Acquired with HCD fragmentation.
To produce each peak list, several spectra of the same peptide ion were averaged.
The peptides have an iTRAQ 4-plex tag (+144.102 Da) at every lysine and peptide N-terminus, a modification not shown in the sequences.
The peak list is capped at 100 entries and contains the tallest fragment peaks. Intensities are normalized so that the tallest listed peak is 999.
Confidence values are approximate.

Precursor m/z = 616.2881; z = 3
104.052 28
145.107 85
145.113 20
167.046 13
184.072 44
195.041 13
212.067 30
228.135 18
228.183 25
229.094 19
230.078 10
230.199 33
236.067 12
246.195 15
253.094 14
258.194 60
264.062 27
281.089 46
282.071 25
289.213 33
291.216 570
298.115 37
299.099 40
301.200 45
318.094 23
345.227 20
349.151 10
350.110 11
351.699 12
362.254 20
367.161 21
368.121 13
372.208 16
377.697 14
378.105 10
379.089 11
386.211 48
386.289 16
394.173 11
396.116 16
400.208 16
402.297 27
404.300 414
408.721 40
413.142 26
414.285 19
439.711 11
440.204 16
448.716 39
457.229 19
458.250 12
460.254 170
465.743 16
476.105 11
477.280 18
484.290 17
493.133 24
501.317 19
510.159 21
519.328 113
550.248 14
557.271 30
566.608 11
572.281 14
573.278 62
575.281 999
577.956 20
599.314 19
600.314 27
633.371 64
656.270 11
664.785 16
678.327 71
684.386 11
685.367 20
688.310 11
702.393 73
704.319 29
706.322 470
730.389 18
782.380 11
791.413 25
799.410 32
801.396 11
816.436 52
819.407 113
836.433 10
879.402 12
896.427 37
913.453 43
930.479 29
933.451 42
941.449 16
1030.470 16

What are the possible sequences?
ISDDMLNNS(ph)NDIK (prob. 0.99)

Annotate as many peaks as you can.
immonium M 104.05, cleaved tag 145.11, internal LN 228.14, internal NN 229.09, internal ND 230.08, a1 230.20, b1 258.19, y1 291.22, internal SDD 318.09, b2 345.23, y5-H3PO4(2+) 351.70, y2-H2O 386.29, y2 404.30, y6-H3PO4(2+) 408.72, b3 460.25, y7-H3PO4(2+) 465.74, y3-H2O 501.32, internal S(ph)NDI 510.16, y3 519.33, b4-H2O 557.27, b4 575.28, y4 633.37, a5 678.33, b5-H2O 688.31, y5-H3PO4 702.39, b5 706.32, a6 791.41, b6-H2O 801.40, y6-H3PO4 816.44, b6 819.41, y7-H3PO4 930.48, b7 933.45, b8-NH3 1030.47

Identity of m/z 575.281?
Assignment for m/z 575.281: b4, i.e. the first 4 residues (ISDD), charge 1+.